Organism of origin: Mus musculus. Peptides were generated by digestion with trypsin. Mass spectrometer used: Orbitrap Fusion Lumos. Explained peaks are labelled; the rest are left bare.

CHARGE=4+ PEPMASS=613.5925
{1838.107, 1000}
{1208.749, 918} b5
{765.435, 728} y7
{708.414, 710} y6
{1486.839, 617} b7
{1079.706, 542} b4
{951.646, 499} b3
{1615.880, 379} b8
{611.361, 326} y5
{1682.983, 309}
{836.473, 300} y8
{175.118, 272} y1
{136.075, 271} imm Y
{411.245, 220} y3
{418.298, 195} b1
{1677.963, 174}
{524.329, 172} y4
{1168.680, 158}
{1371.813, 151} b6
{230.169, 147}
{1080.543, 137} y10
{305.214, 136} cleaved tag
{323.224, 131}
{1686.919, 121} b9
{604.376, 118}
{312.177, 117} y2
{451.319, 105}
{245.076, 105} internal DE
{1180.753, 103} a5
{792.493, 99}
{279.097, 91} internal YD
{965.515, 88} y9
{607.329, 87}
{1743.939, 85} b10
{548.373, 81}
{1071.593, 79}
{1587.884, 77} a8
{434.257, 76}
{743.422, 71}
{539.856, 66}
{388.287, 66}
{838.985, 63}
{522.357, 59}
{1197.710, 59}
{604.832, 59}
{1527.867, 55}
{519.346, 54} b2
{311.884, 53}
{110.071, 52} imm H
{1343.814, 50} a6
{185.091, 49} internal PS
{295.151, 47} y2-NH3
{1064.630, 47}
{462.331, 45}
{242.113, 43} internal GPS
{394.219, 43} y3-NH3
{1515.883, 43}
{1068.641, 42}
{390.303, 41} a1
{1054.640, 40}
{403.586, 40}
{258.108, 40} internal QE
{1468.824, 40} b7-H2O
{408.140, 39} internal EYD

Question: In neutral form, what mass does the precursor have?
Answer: In daltons, 2450.341, from (m/z − 1.00728) × 4.

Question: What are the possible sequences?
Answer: [+304.2071]-ITK[+304.2071]QEYDEAGPSIVHR, 99%

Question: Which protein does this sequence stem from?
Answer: Actin, alpha skeletal muscle (Acta1, P68134), residues 359 to 374.